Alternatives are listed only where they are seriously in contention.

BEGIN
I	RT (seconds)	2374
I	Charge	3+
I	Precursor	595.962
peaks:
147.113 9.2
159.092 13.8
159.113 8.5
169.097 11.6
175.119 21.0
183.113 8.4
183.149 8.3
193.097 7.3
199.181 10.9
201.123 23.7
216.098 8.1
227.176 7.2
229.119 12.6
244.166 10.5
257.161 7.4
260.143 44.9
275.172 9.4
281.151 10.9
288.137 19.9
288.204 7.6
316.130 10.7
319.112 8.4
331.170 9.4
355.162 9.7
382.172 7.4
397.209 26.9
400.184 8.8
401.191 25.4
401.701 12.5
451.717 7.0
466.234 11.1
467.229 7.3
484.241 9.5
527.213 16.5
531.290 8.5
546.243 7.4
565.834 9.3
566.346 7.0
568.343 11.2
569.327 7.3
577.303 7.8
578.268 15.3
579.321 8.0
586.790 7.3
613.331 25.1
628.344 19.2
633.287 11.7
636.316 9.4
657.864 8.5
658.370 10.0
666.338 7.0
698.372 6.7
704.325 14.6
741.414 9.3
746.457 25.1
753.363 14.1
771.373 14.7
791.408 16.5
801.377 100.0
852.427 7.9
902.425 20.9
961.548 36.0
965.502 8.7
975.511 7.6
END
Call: C[Propionamide]IPALDSLTPANEDQK (70%)
Measured neutral mass: 1784.864 Da
Labelled peaks: 147.113 = y1+, 257.161 = y2-H2O+, 260.143 = a2+, 275.172 = y2+, 288.137 = b2+, 397.209 = int(PALD), 401.191 = y7++, 451.717 = y8++, 484.241 = int(PALDS), 527.213 = int(PANED), 633.287 = y5+, 704.325 = y6+, 753.363 = b7-H2O+, 771.373 = b7+, 801.377 = y7+, 902.425 = y8+

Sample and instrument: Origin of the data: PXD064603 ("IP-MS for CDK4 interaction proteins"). The sample was prepared from Homo sapiens. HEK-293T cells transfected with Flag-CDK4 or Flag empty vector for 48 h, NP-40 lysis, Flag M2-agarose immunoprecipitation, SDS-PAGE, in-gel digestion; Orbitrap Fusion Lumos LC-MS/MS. Sample details: strain: HEK-293T; material: cells; genotype: Flag-CDK4 overexpression; treatment: anti-Flag immunoprecipitation; time: 48 h after transfection; extract: Flag M2-agarose pull-down, SDS-PAGE. Cleaved with trypsin. Recorded with HCD fragmentation (instrument: Orbitrap Fusion Lumos).